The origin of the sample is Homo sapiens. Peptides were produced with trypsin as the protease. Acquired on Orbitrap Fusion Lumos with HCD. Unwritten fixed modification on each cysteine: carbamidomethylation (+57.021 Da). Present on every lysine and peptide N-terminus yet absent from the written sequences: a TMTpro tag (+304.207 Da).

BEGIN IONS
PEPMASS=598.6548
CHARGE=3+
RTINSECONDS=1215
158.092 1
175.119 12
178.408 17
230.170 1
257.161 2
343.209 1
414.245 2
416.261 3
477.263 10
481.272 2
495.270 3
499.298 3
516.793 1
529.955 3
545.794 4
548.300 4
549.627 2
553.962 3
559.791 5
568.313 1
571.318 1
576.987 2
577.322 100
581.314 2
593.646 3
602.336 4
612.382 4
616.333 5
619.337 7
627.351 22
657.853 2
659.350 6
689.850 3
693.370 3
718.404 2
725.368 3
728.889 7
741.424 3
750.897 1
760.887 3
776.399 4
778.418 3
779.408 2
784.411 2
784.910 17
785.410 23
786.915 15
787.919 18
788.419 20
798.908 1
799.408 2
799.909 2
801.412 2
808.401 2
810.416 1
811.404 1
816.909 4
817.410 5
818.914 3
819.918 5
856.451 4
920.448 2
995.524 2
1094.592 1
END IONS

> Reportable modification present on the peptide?
Yes, this peptide carries oxidation on M10.

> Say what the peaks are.
y1 +R 175.119, y4 +AAV 416.261, y8 920.448, y12²⁺ 659.350, b2 +GD 477.263, b3 +A 548.300, b4 +A 619.337, b5 +V 718.404, b7²⁺ +RD 495.270, b8²⁺ +E 559.791, b9²⁺ +L 616.333, b10²⁺ +M[Oxidation] 689.850, b11²⁺ +A 725.368, b12²⁺ +A 760.887, b13²⁺ +V 810.416, y1-NH3 158.092, y2-NH3 257.161, y5-CH4SO 499.298, y6-CH4SO 612.382, y7-CH4SO 741.424, y8-CH4SO 856.451, y12-CH4SO²⁺ 627.351, b13-H2O²⁺ 801.412, parent-CH4SO³⁺ 577.322

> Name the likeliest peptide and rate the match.
GDAAVRDELM[Oxidation]AAVR
Posterior probability: 99%

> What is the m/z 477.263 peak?
The peak at m/z 477.263 belongs to b2, i.e. the first 2 residues (GD), charge 1+.

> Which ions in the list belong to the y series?
y1, y4, y8 and y12.

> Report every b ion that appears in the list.
b2, b3, b4, b5, b7, b8, b9, b10, b11, b12 and b13.

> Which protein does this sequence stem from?
26S proteasome non-ATPase regulatory subunit 6 (PSMD6, Q15008), residues 33 to 46.